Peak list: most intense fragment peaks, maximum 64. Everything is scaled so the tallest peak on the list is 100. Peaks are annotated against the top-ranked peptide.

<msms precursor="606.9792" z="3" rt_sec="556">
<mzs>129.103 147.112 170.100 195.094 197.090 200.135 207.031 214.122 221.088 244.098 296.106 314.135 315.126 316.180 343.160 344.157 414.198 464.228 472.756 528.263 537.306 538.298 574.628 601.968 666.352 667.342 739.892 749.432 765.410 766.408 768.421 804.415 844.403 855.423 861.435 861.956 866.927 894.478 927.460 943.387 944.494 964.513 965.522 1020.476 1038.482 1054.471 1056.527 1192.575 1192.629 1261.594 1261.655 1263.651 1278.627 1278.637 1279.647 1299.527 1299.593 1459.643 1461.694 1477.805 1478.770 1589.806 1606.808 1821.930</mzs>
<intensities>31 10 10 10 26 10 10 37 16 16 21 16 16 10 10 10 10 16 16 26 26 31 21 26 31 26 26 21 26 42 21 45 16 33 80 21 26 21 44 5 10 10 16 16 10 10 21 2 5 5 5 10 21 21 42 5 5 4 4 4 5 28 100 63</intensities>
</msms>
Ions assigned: y1 (147.112), y4 (537.306), y5 (666.352), y6 (765.410), y8 (964.513), b2 (214.122), b3 (343.160), b4 (414.198), b8 (855.423), y1-H2O (129.103), b2-NH3 (197.090)
Proposed peptides:
* VNEAKPTDAQVEDFKK [99%]
Calculated monoisotopic mass: 1817.9159 Da; Precursor mass error: -0.1 ppm; Bonds covered: 8 of 15; Precursor neutral mass: 1817.916 Da; Order not shown by the fragments: V1-N2, K5-D8, A9-Q10, D13-K15

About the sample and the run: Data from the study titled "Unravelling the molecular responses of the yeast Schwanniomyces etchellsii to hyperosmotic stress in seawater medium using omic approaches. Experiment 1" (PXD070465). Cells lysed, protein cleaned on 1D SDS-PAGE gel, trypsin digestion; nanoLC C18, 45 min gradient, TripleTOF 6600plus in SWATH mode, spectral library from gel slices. Experimental condition: organism: Schwanniomyces etchellsii; strain: CECT 11406; material: yeast cells. The digest was prepared with trypsin. Measured on TripleTOF 6600+.